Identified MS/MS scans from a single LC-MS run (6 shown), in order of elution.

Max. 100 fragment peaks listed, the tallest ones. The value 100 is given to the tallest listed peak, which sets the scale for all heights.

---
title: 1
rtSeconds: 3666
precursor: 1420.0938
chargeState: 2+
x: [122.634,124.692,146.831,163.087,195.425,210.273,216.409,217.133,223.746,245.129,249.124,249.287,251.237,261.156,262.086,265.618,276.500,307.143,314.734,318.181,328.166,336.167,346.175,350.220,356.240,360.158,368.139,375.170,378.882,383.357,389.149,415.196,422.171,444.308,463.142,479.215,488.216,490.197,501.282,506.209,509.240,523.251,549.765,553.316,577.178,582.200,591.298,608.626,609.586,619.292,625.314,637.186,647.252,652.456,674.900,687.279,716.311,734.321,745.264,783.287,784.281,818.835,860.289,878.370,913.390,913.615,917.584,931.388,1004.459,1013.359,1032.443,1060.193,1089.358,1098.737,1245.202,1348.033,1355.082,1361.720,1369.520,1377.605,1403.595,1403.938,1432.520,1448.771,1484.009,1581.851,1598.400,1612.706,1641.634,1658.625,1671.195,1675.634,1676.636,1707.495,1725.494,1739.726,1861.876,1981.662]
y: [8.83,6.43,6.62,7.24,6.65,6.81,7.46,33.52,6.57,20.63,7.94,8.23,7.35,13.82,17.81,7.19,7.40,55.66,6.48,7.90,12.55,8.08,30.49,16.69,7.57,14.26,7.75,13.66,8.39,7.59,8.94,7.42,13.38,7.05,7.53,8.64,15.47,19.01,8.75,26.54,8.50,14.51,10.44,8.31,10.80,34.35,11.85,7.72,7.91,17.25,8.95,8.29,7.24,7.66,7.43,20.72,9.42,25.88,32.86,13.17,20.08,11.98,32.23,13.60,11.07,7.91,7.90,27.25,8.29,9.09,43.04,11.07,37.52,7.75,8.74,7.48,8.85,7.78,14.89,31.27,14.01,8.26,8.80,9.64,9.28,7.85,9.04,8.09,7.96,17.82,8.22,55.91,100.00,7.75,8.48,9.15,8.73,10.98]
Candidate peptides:
  PFTC[+57.0215]LDGSATIPFDQVNDDYC[+57.0215]DC[+57.0215]K as its M+1 isotope (confidence 90%)
Elemental formula: C120H176N30O44S3
Backbone bonds with an ion: 13 of 23
Source protein: Glucosidase 2 subunit beta (PRKCSH, P14314)
Protein positions: 36-59
What each peak is:
a2: 217.133
b2: 245.129
y2: 307.143
a3: 318.181
b3-H2O: 328.166
b3: 346.175
internal PFD: 360.158
internal TC[+57.0215]L: 375.170
internal C[+57.0215]LD: 389.149
y3: 422.171
internal PFDQ: 488.216
internal TC[+57.0215]LD: 490.197
b4: 506.209
y4: 582.200
a5: 591.298
b5: 619.292
b6-H2O: 716.311
b6: 734.321
y5: 745.264
y6: 860.289
b8: 878.370
b9-H2O: 931.388
b10-H2O: 1032.443
y8: 1089.358
y13-NH3: 1658.625
y13: 1675.634
y13 M+1: 1676.636

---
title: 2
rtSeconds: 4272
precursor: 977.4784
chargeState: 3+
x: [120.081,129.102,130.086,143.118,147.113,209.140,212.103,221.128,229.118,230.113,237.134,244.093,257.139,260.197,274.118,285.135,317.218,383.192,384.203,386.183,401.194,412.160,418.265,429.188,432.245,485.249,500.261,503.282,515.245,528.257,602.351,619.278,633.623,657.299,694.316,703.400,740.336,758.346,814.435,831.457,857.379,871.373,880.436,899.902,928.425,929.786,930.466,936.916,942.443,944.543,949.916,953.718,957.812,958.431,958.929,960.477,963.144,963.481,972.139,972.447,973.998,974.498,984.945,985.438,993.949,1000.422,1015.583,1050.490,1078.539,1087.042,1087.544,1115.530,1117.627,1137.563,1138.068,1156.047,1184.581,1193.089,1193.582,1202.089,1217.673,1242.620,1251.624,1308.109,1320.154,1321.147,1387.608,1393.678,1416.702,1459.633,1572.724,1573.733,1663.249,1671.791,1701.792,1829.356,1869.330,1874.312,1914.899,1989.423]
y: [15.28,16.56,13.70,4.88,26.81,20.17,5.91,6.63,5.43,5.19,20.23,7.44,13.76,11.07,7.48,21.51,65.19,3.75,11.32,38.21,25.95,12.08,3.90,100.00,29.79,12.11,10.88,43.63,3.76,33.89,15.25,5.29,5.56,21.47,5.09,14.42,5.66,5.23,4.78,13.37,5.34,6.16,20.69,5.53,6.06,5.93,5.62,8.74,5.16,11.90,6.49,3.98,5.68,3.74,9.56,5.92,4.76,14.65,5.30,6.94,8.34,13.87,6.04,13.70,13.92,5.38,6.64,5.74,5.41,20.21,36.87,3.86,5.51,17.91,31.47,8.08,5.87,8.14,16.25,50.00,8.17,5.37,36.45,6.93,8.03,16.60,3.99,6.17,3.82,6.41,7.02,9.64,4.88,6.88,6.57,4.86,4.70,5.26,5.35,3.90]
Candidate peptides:
  [+43.0058]-TFHVETPEEREEWTTAIQTVADGLK (confidence 99%)
Elemental formula: C128H196N34O45
Backbone bonds with an ion: 18 of 24
Source protein: RAC-alpha serine/threonine-protein kinase (AKT1, P31749)
Protein positions: 87-111
What each peak is:
Imm-F: 120.081
y1-H2O: 129.102
y1-NH3: 130.086
y1: 147.113
internal HV-CO: 209.140
internal QT-H2O: 212.103
internal VE: 229.118
internal QT: 230.113
internal HV: 237.134
internal ADG: 244.093
internal FH-CO: 257.139
y2: 260.197
b2-H2O: 274.118
internal FH: 285.135
y3: 317.218
internal FHV: 384.203
a3: 401.194
b3: 429.188
y4: 432.245
a4: 500.261
y5: 503.282
b4: 528.257
y6: 602.351
b5: 657.299
y7: 703.400
b6-H2O: 740.336
b6: 758.346
y8-NH3: 814.435
y8: 831.457
b13^2: 857.379
y23^3: 880.436
y9: 944.543
b15-NH3^2: 949.916
b15^2: 958.431
y17^2: 973.998
y17^2 M+1: 974.498
b16-H2O^2: 984.945
b16-NH3^2: 985.438
b16^2: 993.949
y10: 1015.583
b17^2: 1050.490
y19-NH3^2: 1078.539
y19^2: 1087.042
y19^2 M+1: 1087.544
y20^2: 1137.563
y20^2 M+1: 1138.068
y21-H2O^2: 1193.089
y21-NH3^2: 1193.582
y21^2: 1202.089
y12: 1217.673
y22-H2O^2: 1242.620
y22^2: 1251.624
y23^2: 1320.154
y24^2: 1393.678

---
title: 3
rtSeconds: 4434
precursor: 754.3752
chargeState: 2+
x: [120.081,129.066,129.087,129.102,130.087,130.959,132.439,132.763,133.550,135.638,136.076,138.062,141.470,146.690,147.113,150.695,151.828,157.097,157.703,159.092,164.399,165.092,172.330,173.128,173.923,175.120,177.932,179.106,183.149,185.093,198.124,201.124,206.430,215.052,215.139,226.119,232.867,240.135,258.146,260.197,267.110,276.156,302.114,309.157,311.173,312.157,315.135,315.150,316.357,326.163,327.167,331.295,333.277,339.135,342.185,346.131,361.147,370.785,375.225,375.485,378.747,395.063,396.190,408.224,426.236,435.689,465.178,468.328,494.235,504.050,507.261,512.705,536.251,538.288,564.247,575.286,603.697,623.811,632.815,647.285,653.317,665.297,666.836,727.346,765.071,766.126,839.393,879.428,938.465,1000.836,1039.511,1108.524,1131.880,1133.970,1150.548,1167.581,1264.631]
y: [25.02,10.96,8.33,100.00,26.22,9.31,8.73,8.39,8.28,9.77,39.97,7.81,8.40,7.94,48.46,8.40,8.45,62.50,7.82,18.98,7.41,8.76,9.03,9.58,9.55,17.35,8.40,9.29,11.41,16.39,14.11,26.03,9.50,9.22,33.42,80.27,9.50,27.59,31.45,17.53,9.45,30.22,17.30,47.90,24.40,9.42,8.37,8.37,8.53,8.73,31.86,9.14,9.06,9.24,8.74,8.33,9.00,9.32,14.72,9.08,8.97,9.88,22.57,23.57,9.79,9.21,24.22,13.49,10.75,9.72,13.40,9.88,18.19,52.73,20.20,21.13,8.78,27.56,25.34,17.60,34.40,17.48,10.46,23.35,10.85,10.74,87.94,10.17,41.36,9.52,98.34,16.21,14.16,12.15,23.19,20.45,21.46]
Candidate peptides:
  [+43.0058]-ISPQTVWDYVEK (confidence 99%)
Elemental formula: C69H102N16O22
Backbone bonds with an ion: 11 of 11
Source protein: PHD finger protein 3 (PHF3, Q92576)
Protein positions: 1249-1260
What each peak is:
a1: 129.102
y1-NH3: 130.087
Imm-Y: 136.076
y1: 147.113
b1: 157.097
Imm-W: 159.092
internal TV-CO: 173.128
internal SP: 185.093
internal TV: 201.124
b2-H2O: 226.119
y2-H2O: 258.146
y2: 276.156
internal WD: 302.114
internal PQT-H2O: 309.157
internal PQT: 327.167
y3: 375.225
internal PQTV: 426.236
internal WDY: 465.178
y4: 538.288
internal VWDY: 564.247
y9-H2O^2: 575.286
y10-H2O^2: 623.811
y10^2: 632.815
y5: 653.317
internal PQTVWD: 727.346
y6: 839.393
y7: 938.465
y8: 1039.511
y9-NH3: 1150.548
y9: 1167.581
y10: 1264.631

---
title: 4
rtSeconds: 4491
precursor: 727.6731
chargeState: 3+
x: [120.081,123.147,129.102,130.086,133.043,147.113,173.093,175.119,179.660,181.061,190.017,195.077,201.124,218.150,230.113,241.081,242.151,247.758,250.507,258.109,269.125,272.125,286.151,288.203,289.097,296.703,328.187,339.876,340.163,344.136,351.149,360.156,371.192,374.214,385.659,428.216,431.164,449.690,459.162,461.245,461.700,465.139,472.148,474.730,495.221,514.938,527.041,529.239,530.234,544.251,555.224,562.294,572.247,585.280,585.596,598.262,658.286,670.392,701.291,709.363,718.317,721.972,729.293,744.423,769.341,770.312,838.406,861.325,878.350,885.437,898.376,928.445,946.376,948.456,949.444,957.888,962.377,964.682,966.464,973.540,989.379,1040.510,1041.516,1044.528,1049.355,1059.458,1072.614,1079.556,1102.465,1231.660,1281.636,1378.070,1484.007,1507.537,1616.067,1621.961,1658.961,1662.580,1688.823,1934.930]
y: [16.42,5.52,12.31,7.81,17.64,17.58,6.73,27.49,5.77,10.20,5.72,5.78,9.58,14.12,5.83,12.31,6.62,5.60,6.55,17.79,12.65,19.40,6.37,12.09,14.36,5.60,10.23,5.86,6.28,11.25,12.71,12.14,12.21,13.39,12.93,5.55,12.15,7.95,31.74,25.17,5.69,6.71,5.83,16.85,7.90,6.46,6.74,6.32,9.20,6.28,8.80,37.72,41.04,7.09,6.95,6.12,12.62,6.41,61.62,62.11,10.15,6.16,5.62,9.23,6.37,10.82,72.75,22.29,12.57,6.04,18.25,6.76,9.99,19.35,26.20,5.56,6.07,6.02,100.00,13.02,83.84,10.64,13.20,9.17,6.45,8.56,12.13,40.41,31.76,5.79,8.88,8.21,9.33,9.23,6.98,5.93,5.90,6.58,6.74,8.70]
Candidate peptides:
  [+43.0058]-YHDLEC[+57.0215]QLIQEFTSAQR (confidence 99%)
Elemental formula: C93H141N27O32S
Backbone bonds with an ion: 14 of 16
Source protein: Exocyst complex component 5 (EXOC5, O00471)
Protein positions: 189-205
What each peak is:
Imm-F: 120.081
Imm-C(cam): 133.043
y1: 175.119
internal QE-CO: 230.113
internal QL: 242.151
internal QE: 258.109
y2-NH3: 286.151
internal C[+57.0215]Q: 289.097
b2: 344.136
b5^2: 351.149
internal IQE: 371.192
y3: 374.214
b6^2: 431.164
b3: 459.162
y4: 461.245
y8-H2O^2: 474.730
internal HDLE: 495.221
a4: 544.251
y5: 562.294
b4: 572.247
b5: 701.291
y6: 709.363
y7: 838.406
b6: 861.325
y8-H2O: 948.456
y8-NH3: 949.444
y8: 966.464
b7: 989.379
y9: 1079.556
b8: 1102.465

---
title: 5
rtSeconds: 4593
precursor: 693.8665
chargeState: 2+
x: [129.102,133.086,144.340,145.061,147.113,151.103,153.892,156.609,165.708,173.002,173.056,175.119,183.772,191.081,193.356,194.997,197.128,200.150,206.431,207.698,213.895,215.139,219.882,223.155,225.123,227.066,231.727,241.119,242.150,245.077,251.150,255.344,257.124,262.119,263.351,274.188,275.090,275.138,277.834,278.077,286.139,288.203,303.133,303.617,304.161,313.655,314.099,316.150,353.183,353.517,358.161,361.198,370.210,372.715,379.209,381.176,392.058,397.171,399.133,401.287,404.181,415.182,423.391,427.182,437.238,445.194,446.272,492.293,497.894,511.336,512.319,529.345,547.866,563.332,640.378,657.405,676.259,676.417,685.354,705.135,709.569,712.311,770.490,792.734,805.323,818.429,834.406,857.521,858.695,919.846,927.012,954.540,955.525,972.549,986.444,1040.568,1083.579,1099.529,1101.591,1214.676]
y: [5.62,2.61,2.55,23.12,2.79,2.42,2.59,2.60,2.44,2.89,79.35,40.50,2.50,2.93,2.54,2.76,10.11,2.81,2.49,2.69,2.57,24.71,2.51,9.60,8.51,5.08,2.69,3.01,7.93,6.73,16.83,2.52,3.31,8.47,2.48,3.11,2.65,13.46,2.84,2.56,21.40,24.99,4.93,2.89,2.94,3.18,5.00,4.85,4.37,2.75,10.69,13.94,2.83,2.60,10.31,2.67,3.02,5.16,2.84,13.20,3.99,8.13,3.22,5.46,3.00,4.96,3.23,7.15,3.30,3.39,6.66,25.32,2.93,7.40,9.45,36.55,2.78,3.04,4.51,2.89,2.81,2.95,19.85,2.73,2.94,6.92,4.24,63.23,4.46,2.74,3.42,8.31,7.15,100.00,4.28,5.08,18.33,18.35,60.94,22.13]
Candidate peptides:
  [+43.0058]-ELEDSLQQLLR (confidence 99%)
Elemental formula: C58H99N17O22
Backbone bonds with an ion: 10 of 10
Source protein: Nesprin-2 (SYNE2, Q8WXH0)
Protein positions: 1937-1947
What each peak is:
a1: 145.061
b1: 173.056
y1: 175.119
internal ED-H2O: 227.066
internal LQ: 242.150
internal ED: 245.077
internal QQ: 257.124
b2: 286.139
y2: 288.203
internal DSL: 316.150
internal LED: 358.161
internal LQQ: 370.210
b3-H2O: 397.171
y3: 401.287
b3: 415.182
internal LEDS: 445.194
y4-H2O: 511.336
y4-NH3: 512.319
y4: 529.345
y5-NH3: 640.378
y5: 657.405
prec-NH3^2: 685.354
b6-H2O: 712.311
y6: 770.490
y7: 857.521
y8-H2O: 954.540
y8-NH3: 955.525
y8: 972.549
b8: 986.444
y9-H2O: 1083.579
b9: 1099.529
y9: 1101.591
y10: 1214.676

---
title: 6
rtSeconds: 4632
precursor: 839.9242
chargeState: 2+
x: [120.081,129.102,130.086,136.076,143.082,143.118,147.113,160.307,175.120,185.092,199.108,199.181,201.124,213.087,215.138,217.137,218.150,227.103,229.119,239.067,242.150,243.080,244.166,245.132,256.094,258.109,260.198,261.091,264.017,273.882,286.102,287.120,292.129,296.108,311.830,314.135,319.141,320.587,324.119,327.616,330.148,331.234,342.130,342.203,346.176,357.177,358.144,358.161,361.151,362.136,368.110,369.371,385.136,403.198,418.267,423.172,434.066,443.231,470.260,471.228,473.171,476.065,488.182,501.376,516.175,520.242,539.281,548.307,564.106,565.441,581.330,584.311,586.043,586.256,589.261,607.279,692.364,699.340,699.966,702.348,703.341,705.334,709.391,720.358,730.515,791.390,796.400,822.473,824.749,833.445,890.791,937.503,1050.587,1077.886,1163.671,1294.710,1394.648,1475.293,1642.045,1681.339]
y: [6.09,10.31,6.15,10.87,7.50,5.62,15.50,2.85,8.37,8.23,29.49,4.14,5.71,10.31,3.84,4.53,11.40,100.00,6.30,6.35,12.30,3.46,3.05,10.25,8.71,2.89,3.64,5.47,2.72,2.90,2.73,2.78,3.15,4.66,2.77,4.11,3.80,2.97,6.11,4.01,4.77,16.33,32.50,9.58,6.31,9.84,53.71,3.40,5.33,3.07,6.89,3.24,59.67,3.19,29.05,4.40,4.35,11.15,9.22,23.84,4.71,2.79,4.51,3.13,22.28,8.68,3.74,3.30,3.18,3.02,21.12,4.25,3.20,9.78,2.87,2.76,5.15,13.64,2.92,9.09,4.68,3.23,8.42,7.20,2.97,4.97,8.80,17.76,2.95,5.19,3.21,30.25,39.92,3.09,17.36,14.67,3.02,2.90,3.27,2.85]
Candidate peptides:
  [+43.0058]-DPEMLIDLQYSLAK (confidence 99%)
Elemental formula: C74H119N17O25S
Backbone bonds with an ion: 12 of 13
Source protein: Dedicator of cytokinesis protein 11 (DOCK11, Q5JSL3)
Protein positions: 1596-1609
What each peak is:
y1-H2O: 129.102
y1-NH3: 130.086
Imm-Y: 136.076
y1: 147.113
y2-NH3: 201.124
y2: 218.150
b2: 256.094
y3: 331.234
internal LID: 342.203
internal DLQ: 357.177
internal PEM: 358.144
b3: 385.136
y4: 418.267
internal IDLQ: 470.260
internal PEML: 471.228
a4: 488.182
b4: 516.175
internal DLQY: 520.242
y5: 581.330
internal PEMLI: 584.311
y6-NH3: 692.364
internal PEMLID: 699.340
y6: 709.391
y7: 822.473
y8: 937.503
y9: 1050.587
y10: 1163.671
y11: 1294.710

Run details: Organism(s): Homo sapiens. Sample conditions: clinical group: histologically normal; time: adult; material: CD4+ T cells; extract: basic reversed-phase peptide fractionation; method: basic reversed-phase fractionation, LTQ Orbitrap Elite; fraction: 12. Digestion enzyme: trypsin. Fragmentation | HCD.